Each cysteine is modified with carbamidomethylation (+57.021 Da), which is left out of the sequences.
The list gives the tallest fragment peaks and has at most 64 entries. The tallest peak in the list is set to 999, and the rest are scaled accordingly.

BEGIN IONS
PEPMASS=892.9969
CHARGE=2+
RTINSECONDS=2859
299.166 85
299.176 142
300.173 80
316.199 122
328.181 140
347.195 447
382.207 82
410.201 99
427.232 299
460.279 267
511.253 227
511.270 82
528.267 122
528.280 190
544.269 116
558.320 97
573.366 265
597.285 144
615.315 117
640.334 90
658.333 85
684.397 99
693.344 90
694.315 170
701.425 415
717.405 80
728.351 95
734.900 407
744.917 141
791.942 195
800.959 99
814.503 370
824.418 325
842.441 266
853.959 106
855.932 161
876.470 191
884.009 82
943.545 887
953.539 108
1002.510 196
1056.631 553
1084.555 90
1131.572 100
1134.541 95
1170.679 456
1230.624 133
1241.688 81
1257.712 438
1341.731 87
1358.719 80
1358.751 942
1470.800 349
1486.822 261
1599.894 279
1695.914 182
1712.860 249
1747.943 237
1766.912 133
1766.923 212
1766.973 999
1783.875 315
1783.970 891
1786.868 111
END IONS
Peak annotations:
y_3 +EAK: 347.20
y_4 +L: 460.28
y_5 +L: 573.37
y_6 +Q: 701.43
y_7 +L: 814.50
y_8 +E: 943.55
y_9 +I: 1056.63
y_10 +N: 1170.68
y_11 +S: 1257.71
y_12 +T: 1358.75
y_13 +Q: 1486.82
y_14 +L: 1599.89
b_3 +ANL: 299.18
b_4 +Q: 427.23
b_5 +T: 528.28
b_6 +S: 615.32
b_8 +NI: 842.44
b_10 +EL: 1084.56
y_6-NH3: 684.40
y_12-NH3: 1341.73
y_13-H2O^2+: 734.90
y_14-NH3^2+: 791.94
y_15-H2O: 1695.91
b_4-NH3: 410.20
b_5-NH3: 511.25
b_8-H2O: 824.42
Peptide matches:
* ANLQTSNIELQLLEAK	99%
Mods: none
Calculated mass: 1783.9680 Da
Precursor error: +6.3 ppm
Explained intensity: 55%
Cleavages seen: 12 of 15
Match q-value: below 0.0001
Order not fixed by the main ion series: A1-N2, E14-K16

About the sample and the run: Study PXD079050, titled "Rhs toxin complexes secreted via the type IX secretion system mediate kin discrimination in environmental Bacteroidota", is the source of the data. The sample analysed here came from Chryseobacterium nematophagum. Recorded for this sample: material: culture supernatant (secreted proteins); time: overnight culture; extract: TCA precipitation. Digestion protease: trypsin. Spectra from timsTOF HT.